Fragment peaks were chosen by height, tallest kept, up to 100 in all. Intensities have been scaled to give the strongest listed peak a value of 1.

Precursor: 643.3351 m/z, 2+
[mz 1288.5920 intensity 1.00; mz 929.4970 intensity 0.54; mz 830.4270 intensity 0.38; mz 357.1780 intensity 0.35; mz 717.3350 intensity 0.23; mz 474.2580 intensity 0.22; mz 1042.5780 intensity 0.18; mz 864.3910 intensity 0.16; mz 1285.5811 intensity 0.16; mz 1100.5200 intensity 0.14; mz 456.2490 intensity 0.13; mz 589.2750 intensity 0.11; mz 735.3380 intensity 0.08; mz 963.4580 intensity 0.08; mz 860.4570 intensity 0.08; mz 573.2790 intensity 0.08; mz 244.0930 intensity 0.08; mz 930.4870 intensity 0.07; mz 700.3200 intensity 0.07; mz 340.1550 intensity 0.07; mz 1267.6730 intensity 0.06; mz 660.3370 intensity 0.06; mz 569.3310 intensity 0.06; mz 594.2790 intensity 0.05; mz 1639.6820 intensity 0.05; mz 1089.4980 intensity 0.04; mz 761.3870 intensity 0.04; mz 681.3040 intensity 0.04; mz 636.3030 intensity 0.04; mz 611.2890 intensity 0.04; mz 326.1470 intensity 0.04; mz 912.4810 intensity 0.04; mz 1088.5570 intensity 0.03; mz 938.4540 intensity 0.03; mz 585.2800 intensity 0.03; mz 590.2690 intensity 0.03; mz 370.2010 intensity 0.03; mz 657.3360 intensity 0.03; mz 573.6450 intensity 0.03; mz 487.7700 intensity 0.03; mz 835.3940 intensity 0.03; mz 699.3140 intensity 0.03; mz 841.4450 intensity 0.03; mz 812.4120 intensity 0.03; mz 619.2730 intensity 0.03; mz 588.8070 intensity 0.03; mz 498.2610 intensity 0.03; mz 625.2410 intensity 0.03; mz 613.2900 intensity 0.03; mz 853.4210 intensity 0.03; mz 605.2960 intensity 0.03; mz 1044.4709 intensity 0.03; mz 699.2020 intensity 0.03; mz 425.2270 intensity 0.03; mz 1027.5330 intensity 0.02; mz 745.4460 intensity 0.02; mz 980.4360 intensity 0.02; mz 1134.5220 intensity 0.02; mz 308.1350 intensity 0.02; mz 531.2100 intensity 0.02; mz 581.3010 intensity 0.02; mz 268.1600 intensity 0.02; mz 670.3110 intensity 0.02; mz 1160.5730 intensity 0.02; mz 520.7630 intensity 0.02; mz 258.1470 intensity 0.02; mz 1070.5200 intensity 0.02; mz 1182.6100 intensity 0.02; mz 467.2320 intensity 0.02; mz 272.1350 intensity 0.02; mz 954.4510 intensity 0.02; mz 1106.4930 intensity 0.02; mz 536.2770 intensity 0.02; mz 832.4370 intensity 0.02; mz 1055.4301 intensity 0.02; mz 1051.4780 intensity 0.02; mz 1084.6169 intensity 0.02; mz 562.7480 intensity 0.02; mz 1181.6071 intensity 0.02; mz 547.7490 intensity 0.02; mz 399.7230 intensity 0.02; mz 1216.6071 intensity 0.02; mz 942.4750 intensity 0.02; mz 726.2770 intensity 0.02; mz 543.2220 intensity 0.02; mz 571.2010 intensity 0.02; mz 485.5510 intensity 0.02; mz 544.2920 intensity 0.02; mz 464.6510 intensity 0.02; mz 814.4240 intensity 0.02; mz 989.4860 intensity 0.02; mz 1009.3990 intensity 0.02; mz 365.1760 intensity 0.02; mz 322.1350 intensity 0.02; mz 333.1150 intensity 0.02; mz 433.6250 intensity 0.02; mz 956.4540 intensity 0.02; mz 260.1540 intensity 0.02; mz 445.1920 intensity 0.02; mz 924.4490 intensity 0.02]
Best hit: NEIVIQDPTEK (very strong)
Modified residues: none
Formula: C55H92N14O21
Calculated mass: 1284.6561 Da
Matched intensity: 37%
Bond coverage: 5 of 10
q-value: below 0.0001
Observed mass: 1284.656 Da
Residues whose order the peaks leave open: N1-E2, Q6-D7, P8-K11
Peak annotations:
244.0930	b2
258.1470	y2-H2O
340.1550	b3-NH3
357.1780	b3
456.2490	b4
474.2580	y4
569.3310	b5
700.3200	y6-NH3
717.3350	y6
812.4120	b7
830.4270	y7
929.4970	y8
1042.5780	y9

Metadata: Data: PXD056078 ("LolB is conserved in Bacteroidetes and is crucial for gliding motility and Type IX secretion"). In terms of species, the sample is from Flavobacterium johnsoniae. Proteolytic enzyme: trypsin. Instrument of acquisition: timsTOF Pro.